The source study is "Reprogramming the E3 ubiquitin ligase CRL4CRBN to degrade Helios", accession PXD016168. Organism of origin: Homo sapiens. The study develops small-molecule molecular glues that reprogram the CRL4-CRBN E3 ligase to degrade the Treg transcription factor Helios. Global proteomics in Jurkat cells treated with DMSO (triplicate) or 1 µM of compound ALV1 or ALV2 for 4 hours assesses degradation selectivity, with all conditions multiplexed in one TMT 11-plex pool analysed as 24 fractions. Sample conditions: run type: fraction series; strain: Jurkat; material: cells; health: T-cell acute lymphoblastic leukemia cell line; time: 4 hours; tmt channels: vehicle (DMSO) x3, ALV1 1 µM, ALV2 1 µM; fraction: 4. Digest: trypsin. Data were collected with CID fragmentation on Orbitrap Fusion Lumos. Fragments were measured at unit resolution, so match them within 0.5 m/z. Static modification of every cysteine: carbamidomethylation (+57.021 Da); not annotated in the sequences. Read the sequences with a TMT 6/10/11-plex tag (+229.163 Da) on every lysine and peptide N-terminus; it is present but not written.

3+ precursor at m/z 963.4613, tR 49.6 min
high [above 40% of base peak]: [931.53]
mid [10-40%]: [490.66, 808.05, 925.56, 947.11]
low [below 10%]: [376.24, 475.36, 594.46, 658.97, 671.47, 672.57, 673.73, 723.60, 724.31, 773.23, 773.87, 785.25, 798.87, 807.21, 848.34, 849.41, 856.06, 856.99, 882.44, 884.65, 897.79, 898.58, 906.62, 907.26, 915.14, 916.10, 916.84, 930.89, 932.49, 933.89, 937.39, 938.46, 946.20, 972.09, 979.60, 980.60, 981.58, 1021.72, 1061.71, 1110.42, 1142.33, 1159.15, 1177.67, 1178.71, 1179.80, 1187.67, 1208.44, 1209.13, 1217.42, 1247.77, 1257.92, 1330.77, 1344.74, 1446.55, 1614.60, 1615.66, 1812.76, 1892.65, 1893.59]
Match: SNSQSDSHDEEVS[Phospho]PTPPNPVVK
Est. probability: 95%
Mods: phosphorylation on S13
Elemental formula: C113[13C]8H193N30[15N]2O47P
Calculated monoisotopic mass: 2887.3643 Da
Intensity explained: 20%
Bond coverage: 8 of 21
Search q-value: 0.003
Source protein: cAMP-dependent protein kinase type I-beta regulatory subunit (PRKAR1B, P31321)
Protein positions: 71-92
Order not shown by the fragments: S1-D6, S7-D9, V12-S13, P14-T15, P17-N18, P19-V21
Marked peaks:
376.24 → y1
490.66 → y7++
594.46 → b9++
671.47 → y4
723.60 → b11++
807.21 → b13-H3PO4++
848.34 → b6
882.44 → y6
906.62 → b15-H3PO4++
979.60 → y7
1177.67 → y9
1178.71 → y9 isotope
1208.44 → b21-H3PO4++